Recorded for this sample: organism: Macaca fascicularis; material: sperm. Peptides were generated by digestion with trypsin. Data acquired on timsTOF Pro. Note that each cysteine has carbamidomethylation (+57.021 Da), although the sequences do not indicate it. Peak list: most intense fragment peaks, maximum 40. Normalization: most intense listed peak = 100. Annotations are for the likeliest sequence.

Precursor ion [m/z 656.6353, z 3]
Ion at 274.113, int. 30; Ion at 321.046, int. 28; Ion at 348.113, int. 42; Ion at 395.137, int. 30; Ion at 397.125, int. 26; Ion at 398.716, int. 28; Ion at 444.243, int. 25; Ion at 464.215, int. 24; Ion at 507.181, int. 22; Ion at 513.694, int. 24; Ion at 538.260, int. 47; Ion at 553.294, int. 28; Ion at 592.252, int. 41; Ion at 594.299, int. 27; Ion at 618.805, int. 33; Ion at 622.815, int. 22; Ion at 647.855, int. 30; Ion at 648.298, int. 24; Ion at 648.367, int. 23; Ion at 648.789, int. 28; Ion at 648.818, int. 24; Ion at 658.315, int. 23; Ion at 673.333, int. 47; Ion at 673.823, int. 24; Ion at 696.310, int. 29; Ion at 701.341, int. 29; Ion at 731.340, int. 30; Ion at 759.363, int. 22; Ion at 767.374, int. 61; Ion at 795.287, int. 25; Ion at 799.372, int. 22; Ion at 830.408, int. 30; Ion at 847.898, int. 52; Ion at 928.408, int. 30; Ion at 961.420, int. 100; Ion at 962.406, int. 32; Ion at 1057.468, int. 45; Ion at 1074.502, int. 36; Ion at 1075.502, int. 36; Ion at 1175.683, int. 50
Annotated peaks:
y5: 696.310
y8: 961.420
y9: 1074.502
y10(2+): 594.299
y11(2+): 622.815
y12(2+): 673.333
y15(2+): 847.898
y9-NH3: 1057.468
internal-CYA: 395.137
y9 M+1: 1075.502
Proposed sequence: ICYADTGLLGAHFVCDR (90%)
Modifications: only the fixed ones
Chemical formula: C85H130N24O26S2
Theoretical neutral mass: 1966.9030 Da
Intensity explained: 32%
Backbone bonds with an ion: 7 of 16
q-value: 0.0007
Neutral mass: 1966.884 Da
Peptide ends: one end was not made by the enzyme